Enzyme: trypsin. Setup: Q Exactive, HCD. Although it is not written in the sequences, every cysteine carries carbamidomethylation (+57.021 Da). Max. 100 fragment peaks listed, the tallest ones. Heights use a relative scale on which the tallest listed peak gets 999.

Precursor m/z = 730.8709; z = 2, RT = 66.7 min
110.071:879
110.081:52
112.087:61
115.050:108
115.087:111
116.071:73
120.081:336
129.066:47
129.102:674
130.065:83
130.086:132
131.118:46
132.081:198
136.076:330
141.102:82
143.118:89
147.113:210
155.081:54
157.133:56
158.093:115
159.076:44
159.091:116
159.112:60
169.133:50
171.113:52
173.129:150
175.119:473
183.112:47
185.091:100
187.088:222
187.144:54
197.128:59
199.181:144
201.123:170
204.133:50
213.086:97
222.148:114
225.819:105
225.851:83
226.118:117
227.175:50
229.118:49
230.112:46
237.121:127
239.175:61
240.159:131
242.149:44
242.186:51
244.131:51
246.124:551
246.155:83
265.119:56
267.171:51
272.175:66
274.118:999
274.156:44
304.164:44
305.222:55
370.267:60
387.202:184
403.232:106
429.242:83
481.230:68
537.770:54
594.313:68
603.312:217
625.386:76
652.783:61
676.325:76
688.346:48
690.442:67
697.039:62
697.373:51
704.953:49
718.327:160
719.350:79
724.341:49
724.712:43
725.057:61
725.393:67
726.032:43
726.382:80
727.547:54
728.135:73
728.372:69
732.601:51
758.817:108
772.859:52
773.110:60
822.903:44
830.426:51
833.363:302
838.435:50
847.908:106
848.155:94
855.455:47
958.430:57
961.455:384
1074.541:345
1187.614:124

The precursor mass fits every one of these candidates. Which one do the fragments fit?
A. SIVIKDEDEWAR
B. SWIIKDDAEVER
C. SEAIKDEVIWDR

SWIIKDDAEVER, labeled B. The b and y ion matches total 3 for A, 14 for B and 1 for C.

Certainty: 0.99
Peaks accounted for:
ion	m/z
b2	274.118
a2	246.124
y1	175.119
y8	961.455
y9	1074.541
y7	833.363
y5	603.312
b3	387.202
y6	718.327
y10	1187.614
immonium W	159.091
y1-NH3	158.093
y3	403.232
b6-NH3	726.382
y8²⁺	481.230
y10²⁺	594.313
b6-H2O	725.393
immonium R-NH3	112.087
y9²⁺	537.770
y2	304.164